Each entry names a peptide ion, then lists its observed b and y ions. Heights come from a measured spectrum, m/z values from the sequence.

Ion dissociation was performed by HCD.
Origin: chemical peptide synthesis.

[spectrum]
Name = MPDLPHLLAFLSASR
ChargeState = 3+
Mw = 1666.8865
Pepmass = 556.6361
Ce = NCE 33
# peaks
(175.119,170) = y1
(210.614,20) = y4²⁺
(229.101,80) = b2
(262.151,80) = y2
(267.156,60) = y5²⁺
(333.188,200) = y3
(340.690,30) = y6²⁺
(344.127,100) = b3
(346.165,719) = b6²⁺
(402.707,400) = b7²⁺
(420.220,999) = y4
(457.212,60) = b4
(459.249,130) = b8²⁺
(489.293,40) = y9²⁺
(494.768,120) = b9²⁺
(533.304,490) = y5
(554.264,40) = b5
(557.822,270) = y10²⁺
(606.348,500) = y11²⁺
(662.890,120) = y12²⁺
(680.373,430) = y6
(691.323,160) = b6
(720.404,110) = y13²⁺
(751.410,649) = y7
(768.930,500) = y14²⁺
(804.407,30) = b7
(864.494,509) = y8
(977.578,230) = y9
(988.528,30) = b9
(1114.637,60) = y10
(1135.597,10) = b10
(1211.690,30) = y11

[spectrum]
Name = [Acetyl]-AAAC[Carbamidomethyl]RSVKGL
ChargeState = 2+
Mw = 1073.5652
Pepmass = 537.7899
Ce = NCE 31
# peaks
(132.102,80) = y1
(185.092,500) = b2
(189.123,260) = y2
(256.129,180) = b3
(317.218,370) = y3
(410.229,50) = y7²⁺
(443.732,30) = b8²⁺
(445.747,180) = y8²⁺
(472.243,579) = b9²⁺
(572.261,90) = b5
(659.293,230) = b6
(659.420,70) = y6
(758.361,999) = b7
(819.451,260) = y7
(886.456,310) = b8
(890.488,220) = y8
(943.478,40) = b9
(961.525,150) = y9

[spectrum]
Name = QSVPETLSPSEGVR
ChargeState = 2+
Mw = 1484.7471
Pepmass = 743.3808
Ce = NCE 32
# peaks
(175.119,20) = y1
(216.098,120) = b2
(315.166,140) = b3
(331.209,50) = y3
(586.301,120) = y11²⁺
(635.836,20) = y12²⁺
(644.336,170) = y6
(731.368,190) = y7
(844.452,110) = y8
(945.500,200) = y9
(1074.543,80) = y10
(1171.595,999) = y11
(1270.664,50) = y12

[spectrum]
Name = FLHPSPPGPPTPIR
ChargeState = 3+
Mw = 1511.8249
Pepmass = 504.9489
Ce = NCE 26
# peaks
(175.119,40) = y1
(261.160,10) = b2
(291.655,20) = b5²⁺
(292.182,40) = y5²⁺
(340.182,70) = b6²⁺
(340.708,609) = y6²⁺
(385.256,70) = y3
(388.708,20) = b7²⁺
(398.219,160) = b3
(417.219,70) = b8²⁺
(465.745,100) = b9²⁺
(466.272,110) = y9²⁺
(486.303,60) = y4
(495.271,10) = b4
(514.272,20) = b10²⁺
(582.303,150) = b5
(583.356,999) = y5
(679.356,60) = b6
(680.409,130) = y6
(683.385,20) = y13²⁺
(737.430,160) = y7
(833.430,779) = b8

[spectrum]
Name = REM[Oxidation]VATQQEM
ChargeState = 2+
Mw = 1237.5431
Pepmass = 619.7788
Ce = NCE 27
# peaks
(150.058,340) = y1
(279.101,140) = y2
(286.151,20) = b2
(302.150,110) = b5²⁺
(352.673,90) = b6²⁺
(407.159,180) = y3
(416.703,120) = b7²⁺
(433.186,80) = b3
(480.732,360) = b8²⁺
(532.255,330) = b4
(535.218,30) = y4
(545.253,450) = b9²⁺
(603.292,869) = b5
(636.266,50) = y5
(704.340,629) = b6
(832.398,999) = b7
(960.457,829) = b8
(1089.499,250) = b9